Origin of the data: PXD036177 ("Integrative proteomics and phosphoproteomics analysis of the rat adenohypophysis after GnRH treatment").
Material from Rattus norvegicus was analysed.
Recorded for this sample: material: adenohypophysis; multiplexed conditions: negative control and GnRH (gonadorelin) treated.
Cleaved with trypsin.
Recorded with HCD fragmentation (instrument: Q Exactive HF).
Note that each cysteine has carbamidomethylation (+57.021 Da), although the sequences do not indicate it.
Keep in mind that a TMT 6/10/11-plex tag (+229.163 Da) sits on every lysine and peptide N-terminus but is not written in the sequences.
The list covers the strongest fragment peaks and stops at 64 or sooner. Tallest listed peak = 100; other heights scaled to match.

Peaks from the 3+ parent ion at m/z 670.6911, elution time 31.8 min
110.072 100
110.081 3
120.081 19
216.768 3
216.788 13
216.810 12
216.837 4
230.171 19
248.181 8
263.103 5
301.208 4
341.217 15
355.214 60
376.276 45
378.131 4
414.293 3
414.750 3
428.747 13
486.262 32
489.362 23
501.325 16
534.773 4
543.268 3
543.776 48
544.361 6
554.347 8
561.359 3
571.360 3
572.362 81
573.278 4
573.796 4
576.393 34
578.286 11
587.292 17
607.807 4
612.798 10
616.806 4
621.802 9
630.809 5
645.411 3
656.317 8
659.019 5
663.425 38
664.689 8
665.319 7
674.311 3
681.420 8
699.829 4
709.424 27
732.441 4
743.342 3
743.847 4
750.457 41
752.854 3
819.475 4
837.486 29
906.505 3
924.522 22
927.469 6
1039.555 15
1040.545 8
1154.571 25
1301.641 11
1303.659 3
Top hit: AISAHFDDSSSSSLK
Confidence in the match: firm, 99%
Other candidates: nothing close
Mods: only the fixed ones
Calculated mass: 2009.0471 Da
Precursor error: +2.2 ppm
Explained intensity: 83%
Bonds covered: 14 of 14
Neutral mass: 2009.051 Da
Order taken from the database: none
Peaks accounted for: 110.072 Imm-H; 572.362 b4; 355.214 b5++; 543.776 b8++; 376.276 y1; 750.457 y5; 663.425 y4; 576.393 y3; 486.262 b7++; 837.486 y6; 709.424 b5; 1154.571 y9; 489.362 y2; 924.522 y7; 230.171 intact tag; 120.081 Imm-F; 587.292 b9++; 501.325 b3; 1039.555 y8; 428.747 b6++; 1301.641 y10; 578.286 b9-H2O++; 621.802 b10-H2O++; 554.347 b4-H2O; 664.689 precursor-H2O+++; 665.319 b11-H2O++; 263.103 int(FD); 630.809 b10++; 378.131 int(FDD); 301.208 b1; 819.475 y6-H2O; 534.773 b8-H2O++; 732.441 y5-H2O; 906.505 y7-H2O; 414.293 b2; 645.411 y4-H2O